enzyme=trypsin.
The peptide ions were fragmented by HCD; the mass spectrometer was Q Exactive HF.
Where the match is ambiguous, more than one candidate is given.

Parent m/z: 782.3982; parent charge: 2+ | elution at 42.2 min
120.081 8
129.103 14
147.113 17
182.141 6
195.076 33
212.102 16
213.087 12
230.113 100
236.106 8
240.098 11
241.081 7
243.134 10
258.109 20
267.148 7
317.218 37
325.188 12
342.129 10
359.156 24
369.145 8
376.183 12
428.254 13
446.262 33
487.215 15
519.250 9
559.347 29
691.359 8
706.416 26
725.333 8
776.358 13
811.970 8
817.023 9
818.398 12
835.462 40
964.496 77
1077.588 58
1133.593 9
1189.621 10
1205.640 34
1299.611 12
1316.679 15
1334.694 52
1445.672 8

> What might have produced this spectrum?
TQEQIEEFIEGLK
Confidence: almost certain

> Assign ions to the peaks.
230.113 = b2, 964.496 = y8, 1077.588 = y9, 1334.694 = y11, 835.462 = y7, 317.218 = y3, 1205.640 = y10, 446.262 = y4, 559.347 = y5, 706.416 = y6, 359.156 = b3, 258.109 = internal QE, 147.113 = y1, 212.102 = b2-H2O, 487.215 = b4, 1316.679 = y11-H2O, 129.103 = y1-H2O, 428.254 = y4-H2O, 213.087 = b2-NH3, 240.098 = internal QE-H2O, 243.134 = internal IE, 342.129 = b3-NH3, 120.081 = imm. F

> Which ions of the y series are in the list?
y1, y3, y4, y5, y6, y7, y8, y9, y10 and y11.

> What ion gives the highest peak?
The annotation at m/z 230.113 is b2, which stands for the first 2 residues (TQ), charge 1+.

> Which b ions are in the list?
b2, b3 and b4.

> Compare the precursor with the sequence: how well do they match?
m/z (calc) = 782.3987; error = -0.6 ppm.